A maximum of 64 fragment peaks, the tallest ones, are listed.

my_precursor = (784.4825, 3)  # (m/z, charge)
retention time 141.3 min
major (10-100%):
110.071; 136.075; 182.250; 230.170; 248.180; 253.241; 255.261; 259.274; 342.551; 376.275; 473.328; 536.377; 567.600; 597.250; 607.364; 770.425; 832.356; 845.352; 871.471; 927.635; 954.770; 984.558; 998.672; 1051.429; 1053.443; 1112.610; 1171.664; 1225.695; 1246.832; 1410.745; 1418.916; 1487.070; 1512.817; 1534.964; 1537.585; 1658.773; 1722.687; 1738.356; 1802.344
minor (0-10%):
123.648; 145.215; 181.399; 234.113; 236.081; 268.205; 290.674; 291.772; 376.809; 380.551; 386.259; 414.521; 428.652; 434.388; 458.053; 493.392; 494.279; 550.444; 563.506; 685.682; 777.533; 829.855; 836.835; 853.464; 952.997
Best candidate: (tmt)-TYLYTLQLQAPK(tmt)PK(tmt)
ID confidence: secure, 99%
Precursor mass error: +1.0 ppm | Share of listed intensity explained: 32% | Backbone bonds with an ion: 11 of 13 | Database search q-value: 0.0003 | Source protein: Beta-chimaerin (MGAL_10B043909, A0A8B6GY58)
Ion assignments:
y1 376.275
y2 473.328
y4 927.635
y5 998.672
b2 494.279
b3 607.364
b4 770.425
b5 871.471
b6 984.558
b7 1112.610
b8 1225.695
b5-H2O 853.464
immonium Y 136.075
tag ion 230.170

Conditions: Sample: Mytilus galloprovincialis. Experimental condition: run type: fraction series; material: gills; mixed conditions: control, solvent control (acetone) and TDCPP 10 µg/L at 7 and 28 days; extract: high pH reversed-phase peptide fraction; fraction: fraction 8. The enzyme used for digestion was trypsin. Which instrument? LTQ Orbitrap Elite.